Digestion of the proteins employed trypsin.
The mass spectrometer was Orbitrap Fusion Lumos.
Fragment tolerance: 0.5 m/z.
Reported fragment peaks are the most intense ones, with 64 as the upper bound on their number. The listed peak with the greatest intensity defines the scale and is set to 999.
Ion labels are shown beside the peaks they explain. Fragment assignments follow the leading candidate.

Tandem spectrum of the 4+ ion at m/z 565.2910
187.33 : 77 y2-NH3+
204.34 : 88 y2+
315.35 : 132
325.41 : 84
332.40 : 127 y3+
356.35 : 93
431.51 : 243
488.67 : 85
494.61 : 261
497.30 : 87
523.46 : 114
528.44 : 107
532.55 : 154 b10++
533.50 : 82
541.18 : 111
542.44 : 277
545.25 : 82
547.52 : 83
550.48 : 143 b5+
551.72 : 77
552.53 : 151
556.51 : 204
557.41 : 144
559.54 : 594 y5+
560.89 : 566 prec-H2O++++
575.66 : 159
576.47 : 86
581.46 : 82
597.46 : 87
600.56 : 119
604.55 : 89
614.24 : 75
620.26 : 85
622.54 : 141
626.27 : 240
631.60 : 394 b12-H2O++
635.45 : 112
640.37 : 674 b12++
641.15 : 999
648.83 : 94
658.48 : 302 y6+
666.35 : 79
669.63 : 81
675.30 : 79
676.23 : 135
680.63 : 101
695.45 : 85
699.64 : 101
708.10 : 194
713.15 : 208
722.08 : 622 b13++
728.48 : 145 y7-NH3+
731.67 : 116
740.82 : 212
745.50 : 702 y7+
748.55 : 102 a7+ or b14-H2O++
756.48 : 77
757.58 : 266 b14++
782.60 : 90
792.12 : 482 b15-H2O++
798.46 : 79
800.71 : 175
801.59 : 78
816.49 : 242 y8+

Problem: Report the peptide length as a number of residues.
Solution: 21 residues.

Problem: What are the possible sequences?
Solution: RPAPKPEEASSEYASVQVQGK (very high, 99%)

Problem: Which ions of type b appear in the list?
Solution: b5, b10, b12, b13 and b14.